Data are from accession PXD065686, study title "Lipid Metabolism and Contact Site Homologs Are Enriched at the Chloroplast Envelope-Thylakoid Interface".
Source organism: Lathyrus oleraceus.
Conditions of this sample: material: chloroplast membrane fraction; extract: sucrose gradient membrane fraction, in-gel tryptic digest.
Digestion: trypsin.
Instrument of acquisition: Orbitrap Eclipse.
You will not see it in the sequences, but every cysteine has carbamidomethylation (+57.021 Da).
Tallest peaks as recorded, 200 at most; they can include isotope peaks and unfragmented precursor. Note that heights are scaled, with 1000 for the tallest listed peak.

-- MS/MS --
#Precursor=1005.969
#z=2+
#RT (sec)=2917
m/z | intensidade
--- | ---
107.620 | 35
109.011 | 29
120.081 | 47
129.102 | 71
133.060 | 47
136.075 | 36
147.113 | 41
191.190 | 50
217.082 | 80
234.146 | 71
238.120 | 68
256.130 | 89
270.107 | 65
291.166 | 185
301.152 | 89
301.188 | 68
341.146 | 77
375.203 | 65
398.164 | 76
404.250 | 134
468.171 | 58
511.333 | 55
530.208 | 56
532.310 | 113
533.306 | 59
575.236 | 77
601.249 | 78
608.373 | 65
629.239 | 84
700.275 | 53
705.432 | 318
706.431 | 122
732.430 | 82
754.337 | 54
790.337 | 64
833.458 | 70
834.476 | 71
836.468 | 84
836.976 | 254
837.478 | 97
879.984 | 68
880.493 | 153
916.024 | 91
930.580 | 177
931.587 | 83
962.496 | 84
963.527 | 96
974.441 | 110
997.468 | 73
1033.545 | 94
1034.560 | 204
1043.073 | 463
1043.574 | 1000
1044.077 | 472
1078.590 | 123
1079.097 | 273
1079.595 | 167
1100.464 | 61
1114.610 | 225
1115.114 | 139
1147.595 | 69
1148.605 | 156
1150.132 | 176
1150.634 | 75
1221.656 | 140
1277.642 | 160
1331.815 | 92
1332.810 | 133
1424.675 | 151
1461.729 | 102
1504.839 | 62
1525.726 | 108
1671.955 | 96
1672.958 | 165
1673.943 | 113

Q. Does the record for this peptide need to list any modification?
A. Modified: yes (oxidation on M8).

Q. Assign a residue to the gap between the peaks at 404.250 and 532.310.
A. The two peaks differ by 128.060; this matches glutamine (Q), residue mass 128.059.

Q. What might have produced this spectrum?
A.
1) AGATDATM(+15.99)ENAETSLQLGSK [99%]

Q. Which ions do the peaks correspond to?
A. 147.11: y1+, 234.15: y2+, 291.17: y3+, 404.25: y4+, 532.31: y5+, 732.43: y7+, 833.46: y8+, 962.50: y9+, 1033.55: y10+, 1147.60: y11+, 301.15: b4+, 129.10: y1-H2O+, 754.34: y14-NH3++, 398.16: b5-H2O+, 997.47: precursor-NH3++

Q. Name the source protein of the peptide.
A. K(+) efflux antiporter 3 (KIW84_072687, A0A9D4VLY1, Pisum sativum), residues 642 to 661.